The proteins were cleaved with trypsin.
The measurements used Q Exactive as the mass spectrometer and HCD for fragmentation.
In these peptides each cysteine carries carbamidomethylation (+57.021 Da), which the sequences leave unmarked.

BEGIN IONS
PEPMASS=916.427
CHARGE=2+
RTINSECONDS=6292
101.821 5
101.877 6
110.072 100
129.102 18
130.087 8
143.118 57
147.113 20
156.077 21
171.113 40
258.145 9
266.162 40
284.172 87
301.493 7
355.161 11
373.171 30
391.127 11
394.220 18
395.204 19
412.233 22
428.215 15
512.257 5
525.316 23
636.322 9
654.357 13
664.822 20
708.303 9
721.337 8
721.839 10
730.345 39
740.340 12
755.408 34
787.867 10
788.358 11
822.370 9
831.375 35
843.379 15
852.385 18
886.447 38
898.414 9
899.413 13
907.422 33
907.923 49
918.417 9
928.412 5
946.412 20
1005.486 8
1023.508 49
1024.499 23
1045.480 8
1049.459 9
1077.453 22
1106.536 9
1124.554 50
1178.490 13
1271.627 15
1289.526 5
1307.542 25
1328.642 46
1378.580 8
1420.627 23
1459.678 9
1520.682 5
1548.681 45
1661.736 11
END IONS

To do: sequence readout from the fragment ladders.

A neutral mass of 1830.839 Da follows from the precursor at m/z 916.427 with charge 2+.

y series, C-terminal residue first, counted from water plus a proton (19.018):
y1 147.113: +128.095 = K
y2 284.172: +137.059 = H
y3 412.233: +128.061 = Q
y4 525.316: +113.083 = L/I
y5 654.357: +129.041 = E
y6 755.408: +101.051 = T
y7 886.447: +131.039 = M
y8 1023.508: +137.061 = H
y9 1124.554: +101.046 = T
y10 1271.627: +147.073 = F
y11 1328.642: +57.015 = G
y12 1459.678: +131.036 = M
y14 1661.736: +202.058 = a gap, perhaps A + M, or D + S
From the last y ion up to MH+: 170.11 = a gap, perhaps A + V, or G + L/I

b-ion series, N-terminus onward, starting at 1.007 (a proton):
b2 171.113: +170.106 = a gap, perhaps A + V, or G + L/I
b3 258.145: +87.032 = S
b4 373.171: +115.026 = D
b 708.303: +335.132 = a stretch of undetermined residues
b 946.412: +238.109 = a gap, perhaps H + T
b 1077.453: +131.041 = M
b 1178.490: +101.037 = T
b 1307.542: +129.052 = E
b 1420.627: +113.085 = L/I
b 1548.681: +128.054 = Q
MH+ - H2O - last b ion: 265.16 = a gap, perhaps H + K

Together the steps give <170.106>SDMGFTHMTELQHK, with each open stretch written as its mass. L = Leu or Ile.

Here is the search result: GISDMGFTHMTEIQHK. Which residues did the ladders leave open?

170.106: GI, 170.106 by calculation
Its calculated mass is 1830.839 Da, and the precursor gives 1830.839.

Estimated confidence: confident, 99%
Annotated peaks: {"immonium H": 110.072, "y1-H2O": 129.102, "y1-NH3": 130.087, "a2": 143.118, "y1": 147.113, "b2": 171.113, "b3": 258.145, "y2-H2O": 266.162, "y2": 284.172, "b4-H2O": 355.161, "b4": 373.171, "int(SDMG)": 391.127, "y3-H2O": 394.220, "y3-NH3": 395.204, "y3": 412.233, "y8^2": 512.257, "y4": 525.316, "y10^2": 636.322, "y5": 654.357, "y11^2": 664.822, "b7": 708.303, "y12-H2O^2": 721.337, "y12-NH3^2": 721.839, "y12^2": 730.345, "y6": 755.408, "y13^2": 787.867, "y14-H2O^2": 822.370, "y14^2": 831.375, "b15^2": 843.379, "y7": 886.447, "p-H2O^2": 907.422, "p-NH3^2": 907.923, "a9": 918.417, "b9-H2O": 928.412, "b9": 946.412, "y8-H2O": 1005.486, "y8": 1023.508, "a10": 1049.459, "b10": 1077.453, "y9-H2O": 1106.536, "y9": 1124.554, "b11": 1178.490, "y10": 1271.627, "b12-H2O": 1289.526, "b12": 1307.542, "y11": 1328.642, "b13": 1420.627, "y12": 1459.678, "a14": 1520.682, "b14": 1548.681, "y14": 1661.736}